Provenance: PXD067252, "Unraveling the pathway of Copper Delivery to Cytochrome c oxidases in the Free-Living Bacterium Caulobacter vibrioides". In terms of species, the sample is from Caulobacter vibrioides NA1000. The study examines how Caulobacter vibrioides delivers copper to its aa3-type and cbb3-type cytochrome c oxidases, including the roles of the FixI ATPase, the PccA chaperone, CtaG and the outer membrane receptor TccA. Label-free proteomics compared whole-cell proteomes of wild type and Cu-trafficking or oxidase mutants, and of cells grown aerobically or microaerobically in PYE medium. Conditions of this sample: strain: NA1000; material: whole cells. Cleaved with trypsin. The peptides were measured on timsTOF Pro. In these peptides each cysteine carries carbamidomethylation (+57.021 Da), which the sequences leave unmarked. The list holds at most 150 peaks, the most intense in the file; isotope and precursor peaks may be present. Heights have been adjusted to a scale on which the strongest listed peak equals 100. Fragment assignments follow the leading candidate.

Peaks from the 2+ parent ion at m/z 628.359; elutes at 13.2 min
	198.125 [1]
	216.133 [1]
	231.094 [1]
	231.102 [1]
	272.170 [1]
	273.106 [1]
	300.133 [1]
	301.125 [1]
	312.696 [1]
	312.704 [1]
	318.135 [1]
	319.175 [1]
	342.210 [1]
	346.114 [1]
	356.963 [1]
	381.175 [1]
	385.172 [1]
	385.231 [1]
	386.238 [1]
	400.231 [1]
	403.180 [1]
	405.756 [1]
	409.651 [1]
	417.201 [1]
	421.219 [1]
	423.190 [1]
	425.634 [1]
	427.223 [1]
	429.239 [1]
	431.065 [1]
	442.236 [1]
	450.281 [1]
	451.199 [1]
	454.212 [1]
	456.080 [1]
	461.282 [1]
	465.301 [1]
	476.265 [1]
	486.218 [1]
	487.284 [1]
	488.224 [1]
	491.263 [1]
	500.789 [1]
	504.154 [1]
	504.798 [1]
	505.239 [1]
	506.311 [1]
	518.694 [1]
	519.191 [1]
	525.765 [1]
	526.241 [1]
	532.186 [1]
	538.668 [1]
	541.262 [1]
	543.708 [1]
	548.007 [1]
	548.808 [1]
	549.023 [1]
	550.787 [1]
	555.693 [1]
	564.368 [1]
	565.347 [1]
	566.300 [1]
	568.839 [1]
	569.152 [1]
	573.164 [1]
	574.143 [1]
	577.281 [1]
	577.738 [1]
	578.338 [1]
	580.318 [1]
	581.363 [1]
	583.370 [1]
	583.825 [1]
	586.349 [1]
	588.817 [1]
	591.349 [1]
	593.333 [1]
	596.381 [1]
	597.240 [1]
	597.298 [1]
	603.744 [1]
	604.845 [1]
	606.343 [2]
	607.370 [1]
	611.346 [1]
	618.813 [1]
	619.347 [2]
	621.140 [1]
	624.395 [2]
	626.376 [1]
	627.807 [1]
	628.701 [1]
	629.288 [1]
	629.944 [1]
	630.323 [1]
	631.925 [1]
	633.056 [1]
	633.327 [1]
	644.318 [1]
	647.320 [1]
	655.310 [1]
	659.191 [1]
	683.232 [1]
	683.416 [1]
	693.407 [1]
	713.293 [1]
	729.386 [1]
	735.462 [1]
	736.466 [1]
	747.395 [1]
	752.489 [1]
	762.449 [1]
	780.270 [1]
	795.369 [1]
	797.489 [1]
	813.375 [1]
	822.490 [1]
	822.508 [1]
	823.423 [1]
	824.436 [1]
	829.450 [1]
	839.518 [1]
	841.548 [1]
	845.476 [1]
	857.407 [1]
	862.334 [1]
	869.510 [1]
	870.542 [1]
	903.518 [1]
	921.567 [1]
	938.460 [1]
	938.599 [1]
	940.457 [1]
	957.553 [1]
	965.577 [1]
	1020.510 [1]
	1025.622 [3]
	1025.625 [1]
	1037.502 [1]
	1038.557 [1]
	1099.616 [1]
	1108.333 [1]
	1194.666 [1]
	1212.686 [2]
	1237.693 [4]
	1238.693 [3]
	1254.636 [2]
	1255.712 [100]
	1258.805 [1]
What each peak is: y2 +PR 272.170 | y5 +PVR 624.395 | y5(2+) 312.704 | y6 +K 752.489 | y7 +S 839.518 | y8 +V 938.599 | y9 +S 1025.622 | b2 +TE 231.094 | b3 +S 318.135 | b4 +V 417.201 | b7 +SKP 729.386 | y5-NH3 607.370 | y6-NH3 735.462 | y7-NH3 822.490 | y8-NH3 921.567 | y8-NH3(2+) 461.282 | y9-NH3(2+) 504.798 | y10-H2O(2+) 568.839 | b5-H2O 486.218 | precursor-H2O(2+) 619.347 | precursor 1255.712
Rank 1: TESVSKPVRPR
Est. probability: 0.90
PTMs: none; Formula: C53H94N18O17; Matched intensity: 73%; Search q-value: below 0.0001; Protein's organism: Caulobacter vibrioides; Order not shown by the fragments: T1-E2, V8-R9, P10-R11